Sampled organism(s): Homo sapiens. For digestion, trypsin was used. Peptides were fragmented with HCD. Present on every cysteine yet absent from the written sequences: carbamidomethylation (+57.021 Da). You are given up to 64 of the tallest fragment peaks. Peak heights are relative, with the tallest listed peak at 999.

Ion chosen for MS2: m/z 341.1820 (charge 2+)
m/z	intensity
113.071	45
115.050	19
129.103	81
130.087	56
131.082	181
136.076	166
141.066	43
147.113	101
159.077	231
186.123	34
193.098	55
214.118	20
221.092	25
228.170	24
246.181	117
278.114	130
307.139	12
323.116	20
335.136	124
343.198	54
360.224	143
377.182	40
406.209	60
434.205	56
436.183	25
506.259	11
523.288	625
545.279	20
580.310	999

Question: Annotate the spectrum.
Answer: y1 +K = 147.113; y2 +V = 246.181; y3 +N = 360.224; y4 +Y = 523.288; y5 +G = 580.310; b2 +TG = 159.077; b4 +YN = 436.183; y1-H2O = 129.103; y1-NH3 = 130.087; y2-H2O = 228.170; y3-NH3 = 343.198; y4-NH3 = 506.259; b2-H2O = 141.066; a2 = 131.082; internal NV-CO = 186.123; internal GY-CO = 193.098; internal NV = 214.118; internal GY = 221.092; internal YN = 278.114; internal GYN = 335.136; internal YNV = 377.182; internal GYNV = 434.205; imm(Y) = 136.076

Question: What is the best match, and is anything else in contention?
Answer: TGYNVK - 99%

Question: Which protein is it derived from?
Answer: Ras-related protein Rab-6B (RAB6B, Q9NRW1), residues 159 to 164; number of other genes with the same peptide: 1.

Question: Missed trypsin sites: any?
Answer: No, none.

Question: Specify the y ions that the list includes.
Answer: y1, y2, y3, y4 and y5.